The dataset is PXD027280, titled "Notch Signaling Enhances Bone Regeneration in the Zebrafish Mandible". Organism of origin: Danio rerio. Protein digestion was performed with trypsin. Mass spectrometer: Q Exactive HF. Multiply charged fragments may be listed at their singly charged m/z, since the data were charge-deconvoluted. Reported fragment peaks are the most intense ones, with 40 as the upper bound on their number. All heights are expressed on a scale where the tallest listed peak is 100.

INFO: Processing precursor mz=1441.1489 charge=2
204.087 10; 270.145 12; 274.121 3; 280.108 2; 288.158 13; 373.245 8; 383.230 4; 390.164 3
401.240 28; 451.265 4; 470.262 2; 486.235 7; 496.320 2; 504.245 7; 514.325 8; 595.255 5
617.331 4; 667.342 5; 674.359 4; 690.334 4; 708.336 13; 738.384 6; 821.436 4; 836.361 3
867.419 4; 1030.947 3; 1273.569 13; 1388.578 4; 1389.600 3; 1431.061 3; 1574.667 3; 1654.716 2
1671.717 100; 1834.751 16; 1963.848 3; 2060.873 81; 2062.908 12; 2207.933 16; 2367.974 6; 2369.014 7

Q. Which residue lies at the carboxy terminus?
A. Arginine, symbol R.

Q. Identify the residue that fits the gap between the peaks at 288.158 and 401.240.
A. Taking the difference yields 113.082, in agreement with leucine or isoleucine (L/I), residue mass 113.084.

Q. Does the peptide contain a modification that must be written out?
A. Yes, specifically carbamidomethylation on C6.

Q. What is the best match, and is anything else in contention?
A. SSLIIC[+57.0215]FPEYPGEDNYEEASEYIR
Probability correct: 0.99

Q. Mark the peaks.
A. 270.15 = b3-H2O, 274.12 = int IC[+57.0215], 288.16 = b3, 373.25 = a4, 383.23 = b4-H2O, 390.16 = int PEY, 401.24 = b4, 451.27 = y3, 496.32 = b5-H2O, 514.33 = b5, 667.34 = y5, 674.36 = b6, 738.38 = y6, 821.44 = b7, 836.36 = y14^2, 867.42 = y7, 1030.95 = y17^2, 1273.57 = y10, 1388.58 = y11, 1574.67 = y13, 1654.72 = y14-NH3, 1671.72 = y14, 1834.75 = y15, 1963.85 = y16, 2060.87 = y17, 2207.93 = y18, 2367.97 = y19